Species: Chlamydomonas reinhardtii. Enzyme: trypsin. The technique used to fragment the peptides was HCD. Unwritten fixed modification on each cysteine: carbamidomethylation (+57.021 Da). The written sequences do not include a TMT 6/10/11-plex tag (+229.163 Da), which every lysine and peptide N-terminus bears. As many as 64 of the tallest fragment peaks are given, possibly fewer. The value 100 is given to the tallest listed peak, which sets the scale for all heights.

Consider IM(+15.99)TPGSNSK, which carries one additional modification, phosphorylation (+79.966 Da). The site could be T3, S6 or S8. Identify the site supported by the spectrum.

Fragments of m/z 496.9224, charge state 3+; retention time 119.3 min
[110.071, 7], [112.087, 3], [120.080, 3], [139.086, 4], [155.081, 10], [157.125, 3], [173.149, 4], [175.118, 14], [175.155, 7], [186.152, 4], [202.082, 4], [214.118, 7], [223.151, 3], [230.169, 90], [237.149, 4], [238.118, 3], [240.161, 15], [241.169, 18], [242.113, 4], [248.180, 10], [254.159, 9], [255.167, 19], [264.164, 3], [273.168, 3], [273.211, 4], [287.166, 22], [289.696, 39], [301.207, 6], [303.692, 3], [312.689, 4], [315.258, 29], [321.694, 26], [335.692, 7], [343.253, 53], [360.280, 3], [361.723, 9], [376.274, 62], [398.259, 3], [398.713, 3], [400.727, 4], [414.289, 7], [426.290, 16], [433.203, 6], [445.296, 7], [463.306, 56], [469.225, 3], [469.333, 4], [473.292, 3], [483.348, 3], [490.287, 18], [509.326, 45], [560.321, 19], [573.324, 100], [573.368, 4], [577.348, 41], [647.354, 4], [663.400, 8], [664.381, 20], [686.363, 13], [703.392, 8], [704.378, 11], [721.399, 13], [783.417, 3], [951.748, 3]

IM(+15.99)T(+79.97)PGSNSK, modified at T3. Checked against y4 at 664.381 and y5 at 721.399: T3 fits, no fit for S6. y2 at 463.306, y3 at 577.348 and y4 at 664.381: consistent with T3, not with S8.

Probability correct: 99%
Peak assignments: b3-H3PO4 = 573.324 | cleaved tag = 230.169 | y1 = 376.274 | y2 = 463.306 | b1 = 343.253 | y3 = 577.348 | a1 = 315.258 | y4 = 664.381 | y3-NH3 = 560.321 | b2 = 490.287 | b2-CH4SO = 426.290 | y5 = 721.399 | y5-NH3 = 704.378 | int(PG) = 155.081 | y5-H2O = 703.392 | y2-H2O = 445.296 | y6-H2O++ = 400.727 | y4-NH3 = 647.354 | int(PGS) = 242.113 | int(SN) = 202.082 | y2-H2O++ = 223.151